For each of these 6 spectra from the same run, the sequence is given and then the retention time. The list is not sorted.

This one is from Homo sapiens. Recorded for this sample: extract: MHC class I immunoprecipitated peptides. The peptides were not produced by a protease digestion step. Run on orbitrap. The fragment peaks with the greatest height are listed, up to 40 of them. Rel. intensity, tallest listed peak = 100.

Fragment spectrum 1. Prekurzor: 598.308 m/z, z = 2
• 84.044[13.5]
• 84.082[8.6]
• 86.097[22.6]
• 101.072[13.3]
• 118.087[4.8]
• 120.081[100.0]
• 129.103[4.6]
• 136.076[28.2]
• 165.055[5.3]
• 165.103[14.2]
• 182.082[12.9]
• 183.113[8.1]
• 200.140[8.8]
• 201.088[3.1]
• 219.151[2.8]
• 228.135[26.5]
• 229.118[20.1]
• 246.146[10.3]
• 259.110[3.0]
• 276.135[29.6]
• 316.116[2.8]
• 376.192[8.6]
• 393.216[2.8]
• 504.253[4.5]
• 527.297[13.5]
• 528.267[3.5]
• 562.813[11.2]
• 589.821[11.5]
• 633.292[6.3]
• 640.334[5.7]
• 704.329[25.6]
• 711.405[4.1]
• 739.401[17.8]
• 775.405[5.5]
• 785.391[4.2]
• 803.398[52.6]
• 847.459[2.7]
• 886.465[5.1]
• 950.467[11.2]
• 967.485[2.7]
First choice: KM[+15.9949]LDEAVFQV, 99%
Assignments:
84.044 → immonium E-H2O
84.082 → immonium K-NH3
86.097 → immonium L/I
101.072 → immonium Q
118.087 → y1+
120.081 → immonium F
201.088 → int EA
228.135 → y2-H2O+
229.118 → y2-NH3+
246.146 → y2+
259.110 → b2-NH3+
276.135 → b2+
316.116 → int DEA
376.192 → y3-NH3+
393.216 → y3+
504.253 → b4+
633.292 → b5+
640.334 → b6-CH4SO+
704.329 → b6+
739.401 → b7-CH4SO+
775.405 → a7+
785.391 → b7-H2O+
803.398 → b7+
886.465 → b8-CH4SO+
950.467 → b8+
tR = 72.5 min

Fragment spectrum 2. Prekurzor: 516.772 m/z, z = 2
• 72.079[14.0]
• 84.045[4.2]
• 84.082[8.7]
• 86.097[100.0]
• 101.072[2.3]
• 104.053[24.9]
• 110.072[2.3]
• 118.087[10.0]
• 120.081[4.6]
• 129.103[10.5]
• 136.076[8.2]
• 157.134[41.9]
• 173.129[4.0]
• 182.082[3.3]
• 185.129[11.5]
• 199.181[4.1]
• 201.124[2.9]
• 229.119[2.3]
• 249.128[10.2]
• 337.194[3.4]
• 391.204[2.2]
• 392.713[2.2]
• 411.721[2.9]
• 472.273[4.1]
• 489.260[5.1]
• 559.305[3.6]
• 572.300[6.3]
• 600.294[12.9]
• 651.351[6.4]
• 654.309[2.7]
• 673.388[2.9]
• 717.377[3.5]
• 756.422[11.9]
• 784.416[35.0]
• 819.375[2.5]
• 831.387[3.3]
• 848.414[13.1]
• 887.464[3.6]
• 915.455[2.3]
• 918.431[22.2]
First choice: AIMRSPQMV, 99%
Assignments:
72.079 → immonium V
84.045 → immonium Q-NH3
86.097 → immonium L/I
101.072 → immonium Q
104.053 → immonium M
118.087 → y1+
157.134 → a2+
185.129 → b2+
249.128 → y2+
392.713 → b7++
472.273 → b4+
559.305 → b5+
717.377 → y6+
756.422 → a7+
784.416 → b7+
831.387 → y7-NH3+
848.414 → y7+
887.464 → a8+
915.455 → b8+
tR = 55.4 min

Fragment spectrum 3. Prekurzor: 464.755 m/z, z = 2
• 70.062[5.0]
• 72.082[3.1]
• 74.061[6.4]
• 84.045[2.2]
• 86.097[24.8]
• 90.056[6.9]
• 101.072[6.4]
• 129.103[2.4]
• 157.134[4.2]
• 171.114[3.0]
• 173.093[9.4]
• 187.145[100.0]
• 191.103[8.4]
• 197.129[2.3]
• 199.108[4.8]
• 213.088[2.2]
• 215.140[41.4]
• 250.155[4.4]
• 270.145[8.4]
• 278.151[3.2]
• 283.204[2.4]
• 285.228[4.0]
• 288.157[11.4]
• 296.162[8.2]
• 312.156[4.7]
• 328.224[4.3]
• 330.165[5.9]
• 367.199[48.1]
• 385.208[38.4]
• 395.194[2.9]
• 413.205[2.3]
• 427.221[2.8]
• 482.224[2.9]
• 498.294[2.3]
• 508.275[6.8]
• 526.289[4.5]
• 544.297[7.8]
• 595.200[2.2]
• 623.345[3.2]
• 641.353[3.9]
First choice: TLLTDPPTA, 99%
Assignments:
74.061 → a1+
86.097 → immonium L/I
90.056 → y1+
171.114 → int PT-CO
173.093 → y2-H2O+
187.145 → a2+
191.103 → y2+
197.129 → b2-H2O+
199.108 → int PT
213.088 → int DP
215.140 → b2+
270.145 → y3-H2O+
278.151 → int PPT-H2O
288.157 → y3+
296.162 → int PPT
312.156 → int LTD-H2O
328.224 → b3+
330.165 → int LTD
367.199 → y4-H2O+
385.208 → y4+
427.221 → int LTDP
482.224 → y5-H2O+
526.289 → b5-H2O+
544.297 → b5+
623.345 → b6-H2O+
641.353 → b6+
tR = 66.1 min

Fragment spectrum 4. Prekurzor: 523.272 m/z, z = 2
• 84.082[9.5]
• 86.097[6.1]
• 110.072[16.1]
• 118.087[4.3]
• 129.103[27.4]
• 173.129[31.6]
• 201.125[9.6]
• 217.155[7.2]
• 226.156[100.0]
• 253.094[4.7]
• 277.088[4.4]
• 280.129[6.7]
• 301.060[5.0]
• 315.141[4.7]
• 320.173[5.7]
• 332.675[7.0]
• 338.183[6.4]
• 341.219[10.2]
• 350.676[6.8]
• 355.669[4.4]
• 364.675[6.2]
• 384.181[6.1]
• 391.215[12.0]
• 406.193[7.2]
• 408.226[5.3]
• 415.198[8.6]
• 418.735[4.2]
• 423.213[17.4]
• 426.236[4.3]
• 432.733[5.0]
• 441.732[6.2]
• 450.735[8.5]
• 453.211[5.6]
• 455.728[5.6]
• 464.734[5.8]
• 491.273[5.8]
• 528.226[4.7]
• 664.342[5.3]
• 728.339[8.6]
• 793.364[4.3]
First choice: SLHDM[+15.9949]KTVV, 99%
Assignments:
84.082 → immonium K-NH3
86.097 → immonium L/I
110.072 → immonium H
118.087 → y1+
173.129 → a2+
201.125 → b2+
217.155 → y2+
320.173 → b3-H2O+
338.183 → b3+
355.669 → b6-H2O++
364.675 → b6++
391.215 → y7-CH4SO++
406.193 → b7-H2O++
415.198 → b7++
423.213 → y7++
453.211 → b4+
455.728 → b8-H2O++
464.734 → b8++
491.273 → p-CH4SO++
528.226 → int HDM[+15.9949]K
664.342 → b6-CH4SO+
728.339 → b6+
tR = 32.5 min

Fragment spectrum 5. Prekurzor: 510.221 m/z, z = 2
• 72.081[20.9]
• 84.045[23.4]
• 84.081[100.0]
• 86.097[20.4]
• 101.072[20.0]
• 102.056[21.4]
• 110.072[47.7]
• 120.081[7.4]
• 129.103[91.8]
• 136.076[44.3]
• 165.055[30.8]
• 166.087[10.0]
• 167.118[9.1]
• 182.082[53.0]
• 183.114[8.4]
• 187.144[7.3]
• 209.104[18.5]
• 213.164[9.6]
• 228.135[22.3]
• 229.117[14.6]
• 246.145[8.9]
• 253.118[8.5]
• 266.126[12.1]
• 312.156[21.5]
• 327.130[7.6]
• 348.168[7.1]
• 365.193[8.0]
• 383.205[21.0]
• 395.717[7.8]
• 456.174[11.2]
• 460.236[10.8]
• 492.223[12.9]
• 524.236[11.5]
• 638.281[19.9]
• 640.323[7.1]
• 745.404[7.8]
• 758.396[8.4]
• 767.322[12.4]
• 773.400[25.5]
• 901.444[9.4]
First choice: PVDPDNEAY, 99%
Assignments:
72.081 → immonium V
84.045 → immonium E-H2O
102.056 → immonium E
136.076 → immonium Y
182.082 → y1+
253.118 → y2+
312.156 → b3+
327.130 → int PDN
456.174 → int PDNE
524.236 → b5+
638.281 → b6+
767.322 → b7+
tR = 45.2 min

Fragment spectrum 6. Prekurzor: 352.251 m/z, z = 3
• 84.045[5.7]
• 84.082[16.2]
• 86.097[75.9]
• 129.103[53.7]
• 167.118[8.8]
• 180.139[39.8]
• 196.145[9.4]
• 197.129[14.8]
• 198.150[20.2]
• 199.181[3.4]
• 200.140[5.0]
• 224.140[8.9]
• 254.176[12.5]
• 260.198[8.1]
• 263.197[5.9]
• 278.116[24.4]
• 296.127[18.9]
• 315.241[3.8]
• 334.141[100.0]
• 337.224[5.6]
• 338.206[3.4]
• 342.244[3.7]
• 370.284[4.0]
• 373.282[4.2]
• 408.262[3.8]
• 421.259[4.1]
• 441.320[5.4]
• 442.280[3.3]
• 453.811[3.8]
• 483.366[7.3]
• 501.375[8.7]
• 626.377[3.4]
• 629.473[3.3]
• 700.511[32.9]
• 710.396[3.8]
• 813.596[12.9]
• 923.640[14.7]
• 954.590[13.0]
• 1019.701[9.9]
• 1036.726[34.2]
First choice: QLIAKKIKL, 99%
Assignments:
84.045 → immonium Q-NH3
84.082 → immonium K-NH3
86.097 → immonium L/I
224.140 → b2-H2O+
260.198 → y2+
315.241 → y5++
337.224 → b3-H2O+
338.206 → b3-NH3+
342.244 → y6-NH3++
370.284 → int KKI
373.282 → y3+
408.262 → b4-H2O+
441.320 → int IAKK
453.811 → b8-NH3++
483.366 → y4-H2O+
501.375 → y4+
629.473 → y5+
700.511 → y6+
813.596 → y7+
923.640 → b8+
tR = 48.1 min